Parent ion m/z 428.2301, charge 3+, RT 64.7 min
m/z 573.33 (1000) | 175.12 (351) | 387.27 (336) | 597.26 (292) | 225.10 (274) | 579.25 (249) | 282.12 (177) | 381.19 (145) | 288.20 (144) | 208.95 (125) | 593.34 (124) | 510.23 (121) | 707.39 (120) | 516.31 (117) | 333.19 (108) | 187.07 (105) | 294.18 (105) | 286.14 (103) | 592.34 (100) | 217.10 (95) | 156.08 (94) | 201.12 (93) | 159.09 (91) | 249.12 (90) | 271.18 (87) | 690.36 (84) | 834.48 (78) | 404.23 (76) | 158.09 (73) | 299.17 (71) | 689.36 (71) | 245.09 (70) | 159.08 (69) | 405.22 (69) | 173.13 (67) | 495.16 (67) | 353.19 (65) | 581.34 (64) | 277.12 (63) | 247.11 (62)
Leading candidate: SHGVESIGEVLR
Estimated probability: 99%
Close rivals: none
Matched intensity: 68%
Backbone bonds with an ion: 10 of 11
Neutral mass: 1281.668 Da
Residues the ladder does not order: S1-H2
Interpreted peaks:
  175.12 y1
  288.20 y2
  387.27 y3
  516.31 y4
  573.33 y5
  225.10 b2
  282.12 b3
  381.19 b4
  510.23 b5
  597.26 b6
  158.09 y1-NH3
  271.18 y2-NH3
  579.25 b6-H2O
  353.19 a4
  159.08 internal GE-CO
  173.13 internal SI-CO
  187.07 internal GE
  201.12 internal SI
  286.14 internal GVE

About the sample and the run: The peptides come from proteins digested with trypsin. Instrument: Q Exactive.